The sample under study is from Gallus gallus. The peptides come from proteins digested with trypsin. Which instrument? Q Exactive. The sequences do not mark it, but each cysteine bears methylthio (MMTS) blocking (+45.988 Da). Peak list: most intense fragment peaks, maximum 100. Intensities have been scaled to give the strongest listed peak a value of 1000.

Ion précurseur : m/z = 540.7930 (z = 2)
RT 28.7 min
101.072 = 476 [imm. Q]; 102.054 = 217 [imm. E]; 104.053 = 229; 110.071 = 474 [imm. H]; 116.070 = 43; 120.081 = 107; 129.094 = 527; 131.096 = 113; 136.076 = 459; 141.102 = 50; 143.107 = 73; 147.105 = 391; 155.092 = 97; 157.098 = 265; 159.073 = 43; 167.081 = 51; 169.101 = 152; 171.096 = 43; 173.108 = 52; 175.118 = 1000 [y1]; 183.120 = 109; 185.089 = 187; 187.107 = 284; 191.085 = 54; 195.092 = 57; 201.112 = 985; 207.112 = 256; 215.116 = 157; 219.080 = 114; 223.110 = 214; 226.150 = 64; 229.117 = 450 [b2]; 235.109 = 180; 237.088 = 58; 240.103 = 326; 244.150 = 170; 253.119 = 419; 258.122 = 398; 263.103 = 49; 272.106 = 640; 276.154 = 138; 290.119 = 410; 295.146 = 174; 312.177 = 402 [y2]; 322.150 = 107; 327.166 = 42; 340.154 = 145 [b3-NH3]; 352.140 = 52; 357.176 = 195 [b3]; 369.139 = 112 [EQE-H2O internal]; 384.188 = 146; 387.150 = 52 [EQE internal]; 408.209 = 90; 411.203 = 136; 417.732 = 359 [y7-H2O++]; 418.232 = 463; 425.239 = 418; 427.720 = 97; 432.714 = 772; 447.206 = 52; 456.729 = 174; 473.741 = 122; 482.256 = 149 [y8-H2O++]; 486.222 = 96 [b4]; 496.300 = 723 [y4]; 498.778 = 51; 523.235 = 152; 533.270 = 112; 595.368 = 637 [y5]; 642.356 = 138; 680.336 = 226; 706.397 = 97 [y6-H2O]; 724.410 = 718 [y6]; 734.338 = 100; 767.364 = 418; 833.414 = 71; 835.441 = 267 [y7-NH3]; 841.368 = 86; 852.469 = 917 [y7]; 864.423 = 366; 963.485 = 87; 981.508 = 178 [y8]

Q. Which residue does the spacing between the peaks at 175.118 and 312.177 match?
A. The separation is 137.059, consistent with histidine (H) at residue mass 137.059.

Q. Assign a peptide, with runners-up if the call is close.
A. VEQEVAIHR
Confidence: 0.99

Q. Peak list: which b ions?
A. b2, b3 and b4.

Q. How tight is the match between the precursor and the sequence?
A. Against the calculated m/z of 540.7935, the error is -0.8 ppm.